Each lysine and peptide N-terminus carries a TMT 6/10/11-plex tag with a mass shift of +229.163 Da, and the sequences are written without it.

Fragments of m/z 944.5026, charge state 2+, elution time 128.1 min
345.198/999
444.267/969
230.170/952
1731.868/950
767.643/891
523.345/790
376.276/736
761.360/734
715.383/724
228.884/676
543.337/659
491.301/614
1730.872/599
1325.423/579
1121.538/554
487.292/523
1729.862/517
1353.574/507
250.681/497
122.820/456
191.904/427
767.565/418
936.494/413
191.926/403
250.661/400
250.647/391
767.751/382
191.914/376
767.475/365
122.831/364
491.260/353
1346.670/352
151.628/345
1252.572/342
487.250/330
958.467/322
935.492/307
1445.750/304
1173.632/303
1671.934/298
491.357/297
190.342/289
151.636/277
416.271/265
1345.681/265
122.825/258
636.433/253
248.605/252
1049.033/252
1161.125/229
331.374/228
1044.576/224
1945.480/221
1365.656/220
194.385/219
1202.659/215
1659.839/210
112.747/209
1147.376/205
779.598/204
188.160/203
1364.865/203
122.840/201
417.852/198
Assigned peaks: 376.276 (y1 +K), 523.345 (y2 +F), 636.433 (y3 +I), 767.475 (y4 +M), 1044.576 (y6 +NY), 1173.632 (y7 +E), 1345.681 (y9 +GD), 345.198 (b1 +D), 444.267 (b2 +V), 543.337 (b3 +V), 715.383 (b5 +GD), 958.467 (b7 +EN), 1121.538 (b8 +Y), 1252.572 (b9 +M), 1365.656 (b10 +I), 416.271 (a2), 935.492 (prec-H2O²⁺), 230.170 (cleaved tag)
Suggested sequence: DVVGDENYMIFK, 99%
Mods: only the fixed ones | Formula: C80[13C]8H136N16[15N]2O25S | Calculated mass: 1886.9854 Da | Precursor error: +2.8 ppm | Explained intensity: 35% | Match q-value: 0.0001 | Source protein: Lysine--tRNA ligase (lysS, A0A6N2ZLR0) | Position in protein: 100-111 | Order taken from the database: G4-D5

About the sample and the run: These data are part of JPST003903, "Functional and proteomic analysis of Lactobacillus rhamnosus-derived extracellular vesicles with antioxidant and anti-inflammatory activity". Biological source: Lacticaseibacillus rhamnosus. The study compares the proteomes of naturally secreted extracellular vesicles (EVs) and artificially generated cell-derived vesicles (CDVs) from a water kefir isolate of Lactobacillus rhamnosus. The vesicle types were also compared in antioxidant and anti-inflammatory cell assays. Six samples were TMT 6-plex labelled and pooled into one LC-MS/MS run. Sample details: strain: BS-Pro-8 (KCTC 15876BP); material: bacterial vesicles (extracellular vesicles and cell-derived vesicles, pooled); method: TMT 6-plex, nano-LC C18, Orbitrap Exploris 480; tmt channels: extracellular vesicles and cell-derived vesicles. The peptides come from proteins digested with trypsin. The technique used to fragment the peptides was HCD.